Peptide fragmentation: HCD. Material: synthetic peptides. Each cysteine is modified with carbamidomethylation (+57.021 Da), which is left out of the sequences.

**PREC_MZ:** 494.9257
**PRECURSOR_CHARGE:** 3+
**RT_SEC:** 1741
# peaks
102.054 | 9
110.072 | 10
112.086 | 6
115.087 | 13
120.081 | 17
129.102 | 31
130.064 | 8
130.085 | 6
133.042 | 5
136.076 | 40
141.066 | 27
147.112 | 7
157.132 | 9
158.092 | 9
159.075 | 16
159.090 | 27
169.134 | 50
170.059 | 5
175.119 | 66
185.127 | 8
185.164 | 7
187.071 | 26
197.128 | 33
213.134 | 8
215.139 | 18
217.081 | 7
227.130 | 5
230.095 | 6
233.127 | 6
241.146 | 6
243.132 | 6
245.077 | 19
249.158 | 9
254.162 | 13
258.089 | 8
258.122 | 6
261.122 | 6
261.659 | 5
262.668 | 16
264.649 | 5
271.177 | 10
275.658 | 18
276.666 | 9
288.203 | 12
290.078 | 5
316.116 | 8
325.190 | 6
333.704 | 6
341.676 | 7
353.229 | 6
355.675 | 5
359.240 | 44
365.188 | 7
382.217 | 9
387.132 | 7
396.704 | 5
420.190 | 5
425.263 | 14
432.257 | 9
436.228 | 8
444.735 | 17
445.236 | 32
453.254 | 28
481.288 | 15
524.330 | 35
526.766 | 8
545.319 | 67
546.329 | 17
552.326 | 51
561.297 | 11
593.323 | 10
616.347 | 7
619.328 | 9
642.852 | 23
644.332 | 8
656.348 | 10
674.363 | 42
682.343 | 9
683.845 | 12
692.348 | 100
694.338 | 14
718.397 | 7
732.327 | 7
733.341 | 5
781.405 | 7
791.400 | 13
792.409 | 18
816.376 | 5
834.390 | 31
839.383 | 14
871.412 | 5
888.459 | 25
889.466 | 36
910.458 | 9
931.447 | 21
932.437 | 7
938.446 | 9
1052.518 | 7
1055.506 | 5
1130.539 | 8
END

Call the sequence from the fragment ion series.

The precursor at m/z 494.9257, charge 3+, has a neutral mass of 1481.755 Da.

y series (read from the C-terminus; start 19.018, water plus a proton):
y1 175.119: +156.101 = R
y2 288.203: +113.084 = L/I
y3 359.240: +71.037 = A
y4 545.319: +186.079 = W
y5 674.363: +129.044 = E
y6 834.390: +160.027 = C(+57.02)
y7 931.447: +97.057 = P
y9 1130.539: +199.092 = tentatively A + Q, order unknown
Final y -> MH+: 352.22 = an open gap

The b ladder begins at 1.007 (a proton) and is read from the N-terminus:
b2 197.128: +196.121 = tentatively P + V, order unknown
b3 353.229: +156.101 = R
b4 481.288: +128.059 = Q
b5 552.326: +71.038 = A
b? 938.446: +386.120 = an open gap

Putting the steps together: {196.121}RQAPCEWALR. This is not a full sequence. L stands for leucine or isoleucine, which have the same mass.

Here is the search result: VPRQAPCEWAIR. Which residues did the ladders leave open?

- VP: calculated 196.121, observed 196.121
Calculated mass 1481.756 Da; observed 1481.755 Da.

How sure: 0.99
Assignments: 692.35 [y11++], 545.32 [y4+], 175.12 [y1+], 552.33 [b5+], 169.13 [a2+], 359.24 [y3+], 674.36 [y5+], 524.33 [a5+], 197.13 [b2+], 834.39 [y6+], 453.25 [internal PRQA], 159.09 [imm. W], 931.45 [y7+], 481.29 [b4+], 791.40 [b7-H2O+], 254.16 [internal PR], 288.20 [y2+], 683.85 [y11-NH3++], 656.35 [y5-H2O+], 271.18 [y2-NH3+], 910.46 [a8+], 938.45 [b8+], 276.67 [b5++], 158.09 [y1-NH3+], 102.05 [imm. E], 157.13 [internal AI-CO], 382.22 [internal PRQ], 1130.54 [y9+], 258.09 [internal PC], 185.13 [internal AI], 387.13 [internal PCE], 230.10 [internal PC-CO], 353.23 [b3+], 241.15 [b4++], 325.19 [b6++], 112.09 [imm. R-NH3], 258.12 [internal WA], 290.08 [internal CE], 264.65 [y4-NH3++], 816.38 [y6-H2O+], 133.04 [imm. C(cam)]